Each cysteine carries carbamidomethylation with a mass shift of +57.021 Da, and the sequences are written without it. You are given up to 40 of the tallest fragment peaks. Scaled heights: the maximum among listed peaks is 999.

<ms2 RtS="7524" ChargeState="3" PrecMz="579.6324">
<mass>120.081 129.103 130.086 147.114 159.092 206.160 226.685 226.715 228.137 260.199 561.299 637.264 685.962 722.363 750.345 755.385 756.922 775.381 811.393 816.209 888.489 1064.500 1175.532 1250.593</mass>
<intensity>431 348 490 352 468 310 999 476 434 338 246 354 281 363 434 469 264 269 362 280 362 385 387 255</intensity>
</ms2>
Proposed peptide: VQSDGQIVLVDDWIK + a sodium ion in place of a proton (+21.982 Da) (site open) (good, 90%)
Organism: Homo sapiens | Observed mass: 1735.875 Da
Ions assigned: y1 at 147.114; y2 at 260.199; y4 at 561.299; y7 at 888.489; y13²⁺ at 755.385; b2 at 228.137; b6 at 637.264; b7 at 750.345; y1-H2O at 129.103; y1-NH3 at 130.086; imm(W) at 159.092

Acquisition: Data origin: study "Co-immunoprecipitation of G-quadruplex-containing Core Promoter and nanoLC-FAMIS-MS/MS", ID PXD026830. The specimen is from Homo sapiens. Recorded for this sample: strain: HEK293T; material: nuclear extract; extract: pull-down with biotinylated G4-containing core promoter DNA; treatment: TMPyP4; dose: 20 µM. Proteolysis: trypsin. Instrument: Orbitrap Exploris 480, HCD.